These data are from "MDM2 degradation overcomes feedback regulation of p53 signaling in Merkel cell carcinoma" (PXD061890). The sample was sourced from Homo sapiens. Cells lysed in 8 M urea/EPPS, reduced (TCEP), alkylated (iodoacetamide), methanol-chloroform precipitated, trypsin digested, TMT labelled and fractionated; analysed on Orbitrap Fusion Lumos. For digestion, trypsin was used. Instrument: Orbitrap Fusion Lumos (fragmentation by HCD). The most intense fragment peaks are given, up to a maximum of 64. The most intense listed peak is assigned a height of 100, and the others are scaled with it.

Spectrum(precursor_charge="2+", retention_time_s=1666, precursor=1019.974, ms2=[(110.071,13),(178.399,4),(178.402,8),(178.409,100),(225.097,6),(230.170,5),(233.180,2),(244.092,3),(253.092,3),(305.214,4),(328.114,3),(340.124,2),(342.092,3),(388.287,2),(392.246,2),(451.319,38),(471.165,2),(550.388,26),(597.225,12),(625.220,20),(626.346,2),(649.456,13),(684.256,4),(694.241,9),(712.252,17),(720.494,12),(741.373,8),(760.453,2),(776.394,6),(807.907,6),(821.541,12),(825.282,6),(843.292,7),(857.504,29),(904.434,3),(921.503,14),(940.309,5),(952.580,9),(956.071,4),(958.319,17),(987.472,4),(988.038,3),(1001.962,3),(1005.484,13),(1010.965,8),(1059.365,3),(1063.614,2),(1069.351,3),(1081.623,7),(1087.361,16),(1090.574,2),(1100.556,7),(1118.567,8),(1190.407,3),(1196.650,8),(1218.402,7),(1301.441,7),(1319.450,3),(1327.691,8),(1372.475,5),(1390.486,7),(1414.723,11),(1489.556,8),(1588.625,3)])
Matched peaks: 451.319 (y1 +K[+304.2071]), 550.388 (y2 +V), 649.456 (y3 +V), 720.494 (y4 +A), 821.541 (y5 +T), 952.580 (y6 +M), 1081.623 (y7 +E), 1196.650 (y8 +D), 1327.691 (y9 +M), 1414.723 (y10 +S), 776.394 (y11^2 +H), 625.220 (b5), 712.252 (b6 +S), 843.292 (b7 +M), 958.319 (b8 +D), 1087.361 (b9 +E), 1218.402 (b10 +M), 1319.450 (b11 +T), 1390.486 (b12 +A), 1489.556 (b13 +V), 1588.625 (b14 +V), 1063.614 (y7-H2O), 694.241 (b6-H2O), 825.282 (b7-H2O), 940.309 (b8-H2O), 1069.351 (b9-H2O), 1301.441 (b11-H2O), 1372.475 (b12-H2O), 597.225 (a5), 684.256 (a6), 1059.365 (a9), 1190.407 (a10), 1010.965 (precursor-H2O^2), 225.097 (int(HS)), 244.092 (int(DQ)), 253.092 (int(DH)), 340.124 (int(DHS)), 471.165 (int(DHSM)), 110.071 (immonium H), 305.214 (intact tag)
Assignment: [+42.0106]-SDQDHSMDEMTAVVK[+304.2071] 99%
Modifications: acetylation on the N-terminus and a TMTpro tag on K15
Calculated mass: 2037.9308 Da
Explained intensity: 60%
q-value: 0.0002
Neutral mass: 2037.933 Da